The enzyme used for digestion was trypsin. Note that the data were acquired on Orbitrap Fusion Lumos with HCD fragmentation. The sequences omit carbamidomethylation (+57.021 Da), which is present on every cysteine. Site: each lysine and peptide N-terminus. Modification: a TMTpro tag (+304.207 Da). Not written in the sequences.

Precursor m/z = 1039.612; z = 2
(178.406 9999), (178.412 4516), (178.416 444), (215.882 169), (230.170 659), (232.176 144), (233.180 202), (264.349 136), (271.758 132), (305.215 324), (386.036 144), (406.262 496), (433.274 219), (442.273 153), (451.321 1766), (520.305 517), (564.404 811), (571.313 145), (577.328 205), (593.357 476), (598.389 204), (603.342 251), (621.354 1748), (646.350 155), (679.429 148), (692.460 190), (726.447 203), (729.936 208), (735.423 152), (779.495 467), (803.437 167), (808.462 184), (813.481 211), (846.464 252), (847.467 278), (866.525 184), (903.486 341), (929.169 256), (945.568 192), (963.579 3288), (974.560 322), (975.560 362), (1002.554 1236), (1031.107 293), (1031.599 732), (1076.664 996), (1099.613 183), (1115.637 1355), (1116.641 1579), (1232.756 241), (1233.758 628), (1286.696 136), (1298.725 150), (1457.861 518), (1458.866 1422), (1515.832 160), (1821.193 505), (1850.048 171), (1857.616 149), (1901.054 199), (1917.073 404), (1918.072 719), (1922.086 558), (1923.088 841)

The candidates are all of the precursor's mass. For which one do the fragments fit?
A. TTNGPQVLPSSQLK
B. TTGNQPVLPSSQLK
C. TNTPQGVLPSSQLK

The answer is C. Count of matched b and y ions: 13 for A, 11 for B and 16 for C.

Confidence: near certain, 99%
Assigned peaks:
ion	m/z
y6	963.58
y1	451.32
b3	621.35
b8 iso1	1116.64
b8	1115.64
b7	1002.55
y7	1076.66
y2	564.40
y11	1457.86
b2	520.31
b1	406.26
a3	593.36
y4	779.50
a7 iso1	975.56
b6	903.49
cleaved tag	305.22
a7	974.56
b5	846.46
b3-H2O	603.34
y9	1232.76
y6-H2O	945.57
y3	692.46
y5	866.53